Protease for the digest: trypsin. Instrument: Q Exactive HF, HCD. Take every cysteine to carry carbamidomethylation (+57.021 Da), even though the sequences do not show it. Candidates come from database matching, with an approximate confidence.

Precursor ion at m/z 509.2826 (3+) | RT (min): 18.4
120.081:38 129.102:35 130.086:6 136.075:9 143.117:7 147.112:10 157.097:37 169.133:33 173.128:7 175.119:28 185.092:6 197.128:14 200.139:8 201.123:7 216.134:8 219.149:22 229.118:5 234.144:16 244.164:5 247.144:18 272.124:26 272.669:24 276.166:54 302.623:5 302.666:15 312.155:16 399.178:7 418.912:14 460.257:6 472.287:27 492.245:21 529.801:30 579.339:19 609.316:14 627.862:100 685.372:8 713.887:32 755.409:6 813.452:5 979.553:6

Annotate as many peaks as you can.
175.119,y1
276.166,y2
472.287,y8²⁺
529.801,y9²⁺
579.339,y10²⁺
627.862,y11²⁺
418.912,y11³⁺
685.372,y12²⁺
713.887,y13²⁺
157.097,b2
272.124,b3
813.452,y7-NH3
129.102,a2
169.133,int PV-CO
197.128,int PV
201.123,int DL-CO
229.118,int DL
312.155,int DPV

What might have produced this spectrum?
VGDPVDLVGIRETR [0.99]